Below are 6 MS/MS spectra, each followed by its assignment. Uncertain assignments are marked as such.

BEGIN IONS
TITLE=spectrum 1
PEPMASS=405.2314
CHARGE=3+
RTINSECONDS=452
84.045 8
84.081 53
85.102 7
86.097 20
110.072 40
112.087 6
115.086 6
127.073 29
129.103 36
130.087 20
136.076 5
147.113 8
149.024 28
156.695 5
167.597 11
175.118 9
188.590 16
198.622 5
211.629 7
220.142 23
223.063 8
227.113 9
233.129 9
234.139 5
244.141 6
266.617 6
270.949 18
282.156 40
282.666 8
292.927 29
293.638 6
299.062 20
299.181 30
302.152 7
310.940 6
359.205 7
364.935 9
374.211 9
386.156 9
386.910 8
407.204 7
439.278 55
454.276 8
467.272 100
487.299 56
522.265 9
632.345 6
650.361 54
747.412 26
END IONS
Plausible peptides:
1. VPRNRIAEMK, probability 0.65
2. another sequence or form, probability 0.35
Peaks accounted for: y1 147.113, y6 747.412, y6^2+ 374.211, b4 467.272, b4^2+ 234.139, y1-H2O 129.103, y1-NH3 130.087, a4 439.278, Imm-E-H2O 84.045, Imm-K-NH3 84.081, Imm-L/I 86.097, Imm-R-NH3 112.087

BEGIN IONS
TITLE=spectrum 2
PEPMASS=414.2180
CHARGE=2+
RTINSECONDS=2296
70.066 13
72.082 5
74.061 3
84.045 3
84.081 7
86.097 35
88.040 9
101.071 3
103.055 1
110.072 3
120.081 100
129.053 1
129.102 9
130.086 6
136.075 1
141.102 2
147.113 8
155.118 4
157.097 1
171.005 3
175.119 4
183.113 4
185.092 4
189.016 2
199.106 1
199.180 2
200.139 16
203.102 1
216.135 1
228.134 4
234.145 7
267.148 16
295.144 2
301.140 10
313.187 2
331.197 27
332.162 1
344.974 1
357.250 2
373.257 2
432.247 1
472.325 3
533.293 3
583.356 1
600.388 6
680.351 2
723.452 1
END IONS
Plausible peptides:
1. FFTTPSK, probability 0.99
Precursor error: -1.3 ppm; Cleavages seen: 6 of 6; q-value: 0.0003; Taxon: Homo sapiens
Peaks accounted for: y1 147.113, y2 234.145, y3 331.197, y4 432.247, y5 533.293, y5^2+ 267.148, y6 680.351, b2 295.144, y1-H2O 129.102, y1-NH3 130.086, y2-H2O 216.135, y3-H2O 313.187, int PS-CO 157.097, int PS 185.092, int TP 199.106, int TT 203.102, Imm-P 70.066, Imm-T 74.061, Imm-K-NH3 84.081, Imm-F 120.081

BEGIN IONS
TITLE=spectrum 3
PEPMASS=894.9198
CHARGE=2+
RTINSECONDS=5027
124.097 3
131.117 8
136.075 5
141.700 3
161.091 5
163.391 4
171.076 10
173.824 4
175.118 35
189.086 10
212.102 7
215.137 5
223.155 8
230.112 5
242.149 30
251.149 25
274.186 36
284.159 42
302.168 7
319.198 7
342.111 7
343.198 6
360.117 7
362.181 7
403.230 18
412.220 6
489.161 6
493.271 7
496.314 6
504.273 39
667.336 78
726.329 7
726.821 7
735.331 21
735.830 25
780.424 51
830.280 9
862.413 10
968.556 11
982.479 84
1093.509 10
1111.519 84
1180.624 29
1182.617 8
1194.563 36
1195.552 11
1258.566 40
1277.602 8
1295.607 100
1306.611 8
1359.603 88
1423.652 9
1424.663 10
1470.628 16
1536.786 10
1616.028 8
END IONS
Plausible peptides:
1. STLQTM[Oxidation]ESDIYTEVR, probability 0.99
Precursor error: +0.2 ppm; Cleavages seen: 12 of 14; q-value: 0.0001; Taxon: Homo sapiens
Peaks accounted for: y1 175.118, y2 274.186, y3 403.230, y4 504.273, y5 667.336, y6 780.424, y8 982.479, y9 1111.519, y10 1258.566, y11 1359.603, b2 189.086, b3 302.168, y9-H2O 1093.509, y10-CH4SO 1194.563, y11-CH4SO 1295.607, y12-NH3 1470.628, y12-H2O^2+ 735.331, y12-NH3^2+ 735.830, b2-H2O 171.076, b3-H2O 284.159, b4-H2O 412.220, a2 161.091, int QT-H2O 212.102, int TL 215.137, int QT 230.112, int LQ 242.149, int TLQ 343.198, Imm-Y 136.075

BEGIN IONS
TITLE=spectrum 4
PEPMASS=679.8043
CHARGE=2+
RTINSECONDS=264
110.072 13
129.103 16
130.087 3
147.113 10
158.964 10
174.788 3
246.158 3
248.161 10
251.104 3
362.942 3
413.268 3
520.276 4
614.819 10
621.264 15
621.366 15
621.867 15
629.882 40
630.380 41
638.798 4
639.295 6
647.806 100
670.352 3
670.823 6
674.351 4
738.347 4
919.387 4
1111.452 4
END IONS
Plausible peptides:
1. ARDYDAM[Oxidation]GSQTK, probability 0.90
Precursor error: +0.6 ppm; Cleavages seen: 4 of 11; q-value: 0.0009; Taxon: Homo sapiens
Peaks accounted for: y1 147.113, y2 248.161, y5 520.276, y7 738.347, b5 621.264, b10 1111.452, y1-H2O 129.103, y1-NH3 130.087, y7-CH4SO 674.351, b9-CH4SO 919.387, precursor-CH4SO^2+ 647.806

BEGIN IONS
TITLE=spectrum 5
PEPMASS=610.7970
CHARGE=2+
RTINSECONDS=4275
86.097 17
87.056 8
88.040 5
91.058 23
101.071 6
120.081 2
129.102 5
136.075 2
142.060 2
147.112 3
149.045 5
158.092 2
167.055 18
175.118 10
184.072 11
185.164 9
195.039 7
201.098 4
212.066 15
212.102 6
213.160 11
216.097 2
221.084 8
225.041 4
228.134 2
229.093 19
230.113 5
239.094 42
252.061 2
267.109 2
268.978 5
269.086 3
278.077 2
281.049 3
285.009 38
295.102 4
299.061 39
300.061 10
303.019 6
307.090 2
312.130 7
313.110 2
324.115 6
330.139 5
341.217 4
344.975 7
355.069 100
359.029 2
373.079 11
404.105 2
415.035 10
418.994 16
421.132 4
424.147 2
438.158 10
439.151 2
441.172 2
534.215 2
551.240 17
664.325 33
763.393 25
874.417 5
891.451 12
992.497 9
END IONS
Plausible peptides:
1. NNTQVLINC[Methylthio]R, probability 0.99
Precursor error: -0.6 ppm; Cleavages seen: 8 of 9; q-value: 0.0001; Taxon: Homo sapiens
Peaks accounted for: y1 175.118, y2 324.115, y3 438.158, y4 551.240, y5 664.325, y6 763.393, y7 891.451, y8 992.497, b2 229.093, b3 330.139, y1-NH3 158.092, y2-NH3 307.090, y3-NH3 421.132, y4-NH3 534.215, y7-NH3 874.417, b2-NH3 212.066, b3-H2O 312.130, b3-NH3 313.110, b4-NH3 441.172, a1 87.056, a2 201.098, int QVL 341.217, Imm-L/I 86.097, Imm-Q 101.071

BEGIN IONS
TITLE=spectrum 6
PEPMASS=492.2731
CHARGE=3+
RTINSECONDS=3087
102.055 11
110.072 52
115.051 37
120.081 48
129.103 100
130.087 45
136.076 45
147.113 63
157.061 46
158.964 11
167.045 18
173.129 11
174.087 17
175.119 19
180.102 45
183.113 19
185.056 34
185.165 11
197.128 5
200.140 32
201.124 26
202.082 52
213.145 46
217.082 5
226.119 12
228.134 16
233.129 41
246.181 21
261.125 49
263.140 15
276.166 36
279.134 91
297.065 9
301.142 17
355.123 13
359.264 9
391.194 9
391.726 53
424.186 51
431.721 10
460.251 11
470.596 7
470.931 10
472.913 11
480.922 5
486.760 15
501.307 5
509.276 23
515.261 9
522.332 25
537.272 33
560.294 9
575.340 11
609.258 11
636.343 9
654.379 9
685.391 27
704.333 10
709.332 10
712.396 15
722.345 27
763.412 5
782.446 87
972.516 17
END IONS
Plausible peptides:
1. KNIFPYHEVTVK, probability 0.99
Precursor error: -0.4 ppm; Cleavages seen: 7 of 11; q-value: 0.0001; Taxon: Homo sapiens
Peaks accounted for: y1 147.113, y2 246.181, y5 575.340, y6 712.396, y8 972.516, y8^2+ 486.760, y9^2+ 560.294, b6 763.412, b8^2+ 515.261, y1-H2O 129.103, y1-NH3 130.087, b2-NH3 226.119, Imm-E 102.055, Imm-H 110.072, Imm-F 120.081, Imm-Y 136.076

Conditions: Sample: Homo sapiens. Experimental condition: strain: HEK293T; material: cells (anti-FLAG immunoprecipitate); treatment: empty vector control; time: 48 h after transfection; extract: glycine eluate, trypsin digest. Enzymatic digestion was performed using trypsin. Acquisition details: instrument Q Exactive, fragmentation HCD.